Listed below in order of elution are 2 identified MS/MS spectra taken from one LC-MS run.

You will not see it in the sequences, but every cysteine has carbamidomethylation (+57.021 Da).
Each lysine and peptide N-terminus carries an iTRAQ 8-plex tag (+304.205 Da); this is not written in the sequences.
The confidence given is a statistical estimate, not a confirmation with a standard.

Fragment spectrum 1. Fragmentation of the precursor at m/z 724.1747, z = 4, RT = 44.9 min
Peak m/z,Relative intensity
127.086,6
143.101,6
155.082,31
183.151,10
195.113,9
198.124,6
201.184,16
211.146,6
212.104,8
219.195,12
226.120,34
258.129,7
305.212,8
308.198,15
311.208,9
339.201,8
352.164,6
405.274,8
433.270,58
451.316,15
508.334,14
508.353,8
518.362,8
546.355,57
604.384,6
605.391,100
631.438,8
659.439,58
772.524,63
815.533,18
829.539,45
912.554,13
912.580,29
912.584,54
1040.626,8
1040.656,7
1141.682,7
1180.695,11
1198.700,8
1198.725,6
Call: QILLGPNTGLSGGMPGALPPLPGK
ID confidence: 0.99
Mods: only the fixed ones
Chemical formula: C117[13C]14H221N33[15N]2O35S
Theoretical neutral mass: 2892.6720 Da
Share of listed intensity explained: 79%
Taxon: Mus musculus
Marked peaks:
- 605.391: y3
- 772.524: b4
- 659.439: b3
- 433.270: b1
- 546.355: b2
- 829.539: b5
- 226.120: int. PGA
- 155.082: int. GP
- 912.580: y6
- 815.533: y5
- 308.198: int. LPP
- 451.316: y1
- 508.334: y2
- 1180.695: b9-H2O
- 195.113: int. PP
- 1040.626: b7
- 305.212: whole tag
- 212.104: int. PN
- 405.274: a1
- 518.362: a2
- 1198.700: b9
- 339.201: int. PGAL
- 631.438: a3
- 1141.682: b8
- 127.086: int. GP-CO

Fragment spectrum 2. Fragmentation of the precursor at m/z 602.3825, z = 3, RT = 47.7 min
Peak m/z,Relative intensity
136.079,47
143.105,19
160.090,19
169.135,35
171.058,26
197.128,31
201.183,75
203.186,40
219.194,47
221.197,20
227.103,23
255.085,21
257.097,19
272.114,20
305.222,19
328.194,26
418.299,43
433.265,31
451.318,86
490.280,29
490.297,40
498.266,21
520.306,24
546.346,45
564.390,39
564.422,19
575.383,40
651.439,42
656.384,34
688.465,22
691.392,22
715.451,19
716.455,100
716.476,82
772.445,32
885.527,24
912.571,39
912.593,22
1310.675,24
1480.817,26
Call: QGLLPVLESLK
ID confidence: 0.99
Mods: only the fixed ones
Chemical formula: C69[13C]14H145N19[15N]2O22
Theoretical neutral mass: 1804.1283 Da
Share of listed intensity explained: 27%
Taxon: Bos taurus
Marked peaks:
- 716.455: b4
- 451.318: y1
- 651.439: y3
- 490.297: b2
- 575.383: a3
- 433.265: b1
- 688.465: a4
- 912.593: b6

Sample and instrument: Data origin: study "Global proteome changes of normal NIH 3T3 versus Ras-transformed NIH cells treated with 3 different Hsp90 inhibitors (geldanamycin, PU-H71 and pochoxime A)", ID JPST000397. Sample organism: Mus musculus. Sample conditions: material: cultured fibroblast cells; time: 24 h treatment; medium: DMEM with 10% fetal bovine serum; mixed in run: normal NIH-3T3 and Ras-transformed NIH-3T3 cells treated with vehicle (DMSO), geldanamycin, PU-H71 or pochoxime A. Cleavage enzyme: trypsin. Mass spectrometer: TripleTOF 5600.